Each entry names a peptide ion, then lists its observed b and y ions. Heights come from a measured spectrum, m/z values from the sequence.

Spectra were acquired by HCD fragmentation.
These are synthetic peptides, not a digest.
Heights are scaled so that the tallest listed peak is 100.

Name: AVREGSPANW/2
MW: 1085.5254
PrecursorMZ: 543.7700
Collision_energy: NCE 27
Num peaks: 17
171.113 3 b2
205.097 44 y1
319.140 33 y2
327.214 4 b3
349.185 10 b7++
384.704 7 b8++
390.177 1 y3
441.725 15 b9++
456.257 2 b4
487.230 18 y4
513.278 6 b5
574.262 1 y5
600.310 50 b6
697.363 2 b7
768.400 79 b8
882.443 100 b9
916.427 5 y8

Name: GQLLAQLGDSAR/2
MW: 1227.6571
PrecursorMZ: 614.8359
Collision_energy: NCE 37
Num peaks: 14
175.119 17 y1
186.087 100 b2
246.156 3 y2
299.171 41 b3
333.188 37 y3
412.255 2 b4
448.215 4 y4
483.293 2 b5
505.237 31 y5
618.321 28 y6
746.379 32 y7
817.416 86 y8
930.500 54 y9
1043.584 25 y10

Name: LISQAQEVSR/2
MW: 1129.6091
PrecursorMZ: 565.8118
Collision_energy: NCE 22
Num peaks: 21
175.119 4 y1
227.175 81 b2
262.151 13 y2
314.207 10 b3
345.182 1 y6++
361.219 7 y3
409.212 3 y7++
442.266 5 b4
452.728 72 y8++
490.262 10 y4
509.270 11 y9++
513.303 8 b5
618.321 20 y5
641.362 3 b6
689.358 26 y6
770.404 2 b7
817.416 10 y7
869.473 3 b8
904.448 100 y8
956.505 1 b9
1017.532 2 y9

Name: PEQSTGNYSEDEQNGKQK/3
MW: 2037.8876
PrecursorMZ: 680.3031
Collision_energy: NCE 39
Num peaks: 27
147.113 22 y1
227.103 100 b2
275.171 25 y2
355.161 73 b3
403.266 15 y3
416.220 5 y7++
442.193 22 b4
460.288 47 y4
473.733 10 y8++
543.241 9 b5
574.331 47 y5
581.770 13 y10++
600.262 13 b6
663.302 5 y11++
702.389 24 y6
714.305 60 b7
748.834 6 y13++
799.358 4 y14++
831.432 31 y7
842.874 4 y15++
877.369 12 b8
946.459 51 y8
964.401 5 b9
1075.501 33 y9
1162.533 52 y10
1325.597 10 y11
1496.661 6 y13

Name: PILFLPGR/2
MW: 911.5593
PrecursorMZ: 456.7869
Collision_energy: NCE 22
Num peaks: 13
175.119 1 y1
211.144 67 b2
232.140 1 y2
324.228 29 b3
329.193 18 y3
351.719 2 y6++
408.261 2 y7++
442.277 19 y4
471.297 10 b4
584.381 6 b5
589.346 47 y5
702.430 100 y6
815.514 8 y7

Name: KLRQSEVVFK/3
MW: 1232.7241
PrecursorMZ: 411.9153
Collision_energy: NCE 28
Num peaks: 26
147.113 44 y1
197.128 1 y3++
199.647 1 b3++
242.186 1 b2
246.663 2 y4++
263.677 1 b4++
294.181 46 y2
307.193 2 b5++
354.700 2 y6++
371.714 16 b6++
393.250 15 y3
398.287 1 b3
421.248 43 b7++
470.782 26 b8++
492.318 13 y4
496.780 21 y8++
526.346 1 b4
544.317 9 b9++
553.322 100 y9++
613.378 1 b5
621.361 3 y5
708.393 3 y6
742.421 7 b6
836.451 1 y7
841.489 12 b7
940.557 8 b8

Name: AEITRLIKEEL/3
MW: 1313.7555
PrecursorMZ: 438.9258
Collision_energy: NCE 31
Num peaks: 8
132.102 39 y1
201.087 58 b2
450.779 5 y7++
501.303 74 y8++
518.282 26 y4
557.845 100 y9++
622.366 28 y10++
1001.599 15 y8